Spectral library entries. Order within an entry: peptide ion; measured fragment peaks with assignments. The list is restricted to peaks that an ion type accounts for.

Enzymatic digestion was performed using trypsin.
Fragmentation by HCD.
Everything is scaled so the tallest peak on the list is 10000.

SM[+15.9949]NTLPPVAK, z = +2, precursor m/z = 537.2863
147.113 <2058> "y1"
171.076 <1288> "b2-CH4SO"
198.087 <166> "internal-NT-H2O"
201.123 <688> "y2-NH3"
215.139 <198> "internal-TL"
216.098 <343> "internal-NT"
218.150 <921> "y2"
235.074 <2308> "b2"
262.085 <200> "internal-M[+15.9949]N"
285.120 <211> "b3-CH4SO"
294.180 <3613> "internal-PPV"
349.119 <277> "b3"
363.235 <251> "y7 2+"
365.218 <803> "internal-PPVA"
414.272 <1225> "y4"
432.157 <232> "b4-H2O"
450.166 <691> "b4"
505.285 <260> "p-CH4SO 2+"
511.323 <10000> "y5"
545.240 <220> "b5-H2O"
624.402 <1243> "y6"
725.456 <860> "y7"
839.495 <2384> "y8"
Confidence in the match: confident, 99%

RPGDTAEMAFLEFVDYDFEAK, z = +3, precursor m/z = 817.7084
147.113 <881> "y1"
201.123 <404> "y2-NH3"
215.102 <432> "internal-VD"
215.139 <781> "internal-LE-CO"
218.150 <1766> "y2"
219.150 <1188> "internal-FV-CO"
233.164 <1517> "internal-FL-CO"
243.134 <1802> "internal-LE"
247.144 <399> "internal-FV"
249.123 <1000> "internal-EF-CO"
251.103 <540> "internal-DY-CO"
261.160 <1652> "internal-FL"
277.118 <1121> "internal-EF"
279.098 <845> "internal-DY"
329.183 <1078> "y3-H2O"
347.192 <1238> "y3"
348.157 <386> "internal-FEA"
362.171 <443> "internal-FVD"
364.173 <529> "b7 2+"
390.201 <1004> "internal-FLE"
392.145 <635> "internal-DFE"
394.123 <1509> "internal-DYD"
426.210 <1295> "b4"
429.692 <1263> "b8 2+"
465.211 <4534> "b9 2+"
494.260 <2988> "y4"
538.746 <3232> "b10 2+"
595.287 <1471> "b11 2+"
609.287 <1964> "y5"
659.811 <865> "b12 2+"
727.336 <4148> "b7"
772.350 <3391> "y6"
830.385 <482> "a8"
858.376 <2959> "b8"
887.377 <6577> "y7"
901.417 <2079> "a9"
929.414 <10000> "b9"
986.445 <3835> "y8"
1048.488 <2749> "a10"
1076.482 <9160> "b10"
1133.515 <3779> "y9"
1161.565 <1112> "a11"
1189.566 <1787> "b11"
1244.538 <770> "y10-H2O"
1262.555 <3271> "y10"
1290.618 <544> "a12"
1291.611 <641> "a12 isotope"
1318.610 <3159> "b12"
1375.647 <1158> "y11"
1465.683 <443> "b13"
Confidence in the match: confident, 99%